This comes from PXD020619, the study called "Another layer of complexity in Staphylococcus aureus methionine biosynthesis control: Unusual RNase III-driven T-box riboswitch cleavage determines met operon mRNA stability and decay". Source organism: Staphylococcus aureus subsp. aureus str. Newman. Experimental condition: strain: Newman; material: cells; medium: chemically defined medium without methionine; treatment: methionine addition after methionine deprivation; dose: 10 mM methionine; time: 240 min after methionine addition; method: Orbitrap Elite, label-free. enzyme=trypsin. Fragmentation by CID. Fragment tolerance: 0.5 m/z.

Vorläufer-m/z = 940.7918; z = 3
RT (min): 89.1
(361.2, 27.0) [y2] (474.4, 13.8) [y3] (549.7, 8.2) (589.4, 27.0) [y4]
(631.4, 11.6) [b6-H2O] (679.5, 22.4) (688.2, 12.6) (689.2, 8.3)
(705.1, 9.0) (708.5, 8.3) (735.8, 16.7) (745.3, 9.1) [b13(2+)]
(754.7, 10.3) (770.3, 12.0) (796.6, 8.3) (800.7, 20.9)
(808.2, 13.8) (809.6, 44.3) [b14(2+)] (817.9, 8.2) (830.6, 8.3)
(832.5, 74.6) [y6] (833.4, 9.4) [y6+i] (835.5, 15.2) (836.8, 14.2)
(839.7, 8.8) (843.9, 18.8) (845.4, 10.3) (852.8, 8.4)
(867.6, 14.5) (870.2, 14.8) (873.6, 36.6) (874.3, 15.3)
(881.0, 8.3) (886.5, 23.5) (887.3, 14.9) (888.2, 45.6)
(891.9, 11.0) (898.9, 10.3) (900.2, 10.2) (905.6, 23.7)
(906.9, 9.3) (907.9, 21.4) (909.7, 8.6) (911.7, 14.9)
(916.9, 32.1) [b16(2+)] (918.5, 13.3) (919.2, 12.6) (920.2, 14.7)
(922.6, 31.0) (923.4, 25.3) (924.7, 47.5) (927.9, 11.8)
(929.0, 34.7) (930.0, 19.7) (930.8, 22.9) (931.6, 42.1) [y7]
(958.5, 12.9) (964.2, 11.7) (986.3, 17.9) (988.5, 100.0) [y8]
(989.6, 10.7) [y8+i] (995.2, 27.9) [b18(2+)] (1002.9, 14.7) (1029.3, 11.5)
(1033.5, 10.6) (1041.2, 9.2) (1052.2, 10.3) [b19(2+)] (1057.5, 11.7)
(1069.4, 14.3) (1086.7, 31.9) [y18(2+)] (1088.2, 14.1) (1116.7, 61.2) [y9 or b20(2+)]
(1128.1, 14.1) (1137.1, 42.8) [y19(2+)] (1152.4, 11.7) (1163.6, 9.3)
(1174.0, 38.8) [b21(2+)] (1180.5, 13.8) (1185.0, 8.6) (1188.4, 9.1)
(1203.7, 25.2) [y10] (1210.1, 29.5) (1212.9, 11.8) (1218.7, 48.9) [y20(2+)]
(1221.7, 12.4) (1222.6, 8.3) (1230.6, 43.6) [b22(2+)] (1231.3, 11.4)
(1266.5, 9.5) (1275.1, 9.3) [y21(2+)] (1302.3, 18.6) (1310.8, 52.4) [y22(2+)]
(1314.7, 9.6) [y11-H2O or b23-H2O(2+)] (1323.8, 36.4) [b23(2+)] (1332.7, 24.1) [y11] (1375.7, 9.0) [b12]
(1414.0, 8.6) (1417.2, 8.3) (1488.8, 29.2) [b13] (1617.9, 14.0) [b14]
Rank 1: TVALYTPNHSQYIESQGVNEDIWR (confident)
Chemical formula: C125H186N34O41 | Calculated monoisotopic mass: 2819.3515 Da | Organism: Staphylococcus aureus | Observed mass: 2819.354 Da